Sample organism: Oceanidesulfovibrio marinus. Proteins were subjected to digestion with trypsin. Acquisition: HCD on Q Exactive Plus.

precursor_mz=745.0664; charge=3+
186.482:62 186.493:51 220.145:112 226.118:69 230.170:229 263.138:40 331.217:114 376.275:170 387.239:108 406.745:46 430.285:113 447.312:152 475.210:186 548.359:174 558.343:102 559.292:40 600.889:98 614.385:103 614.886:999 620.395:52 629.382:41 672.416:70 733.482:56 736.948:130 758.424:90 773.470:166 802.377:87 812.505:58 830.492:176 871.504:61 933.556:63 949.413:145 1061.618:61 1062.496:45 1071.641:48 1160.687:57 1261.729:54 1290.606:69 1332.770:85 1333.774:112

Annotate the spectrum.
{"y1 +K(+229.16)": 376.28, "y2 +A": 447.31, "y3 +T": 548.36, "y5 +PQ": 773.47, "y5++": 387.24, "y6 +G": 830.49, "b3 +(+229.16)-VN(+0.98)D": 559.29, "b5 +QD": 802.38, "b6 +M(+15.99)": 949.41, "b7 +I": 1062.50, "b9 +LD": 1290.61, "y2-NH3": 430.29, "y6-H2O++": 406.75, "whole tag": 230.17}

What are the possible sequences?
(+229.16)-VN(+0.98)DQDM(+15.99)ILDIGPQTAK(+229.16) (0.90)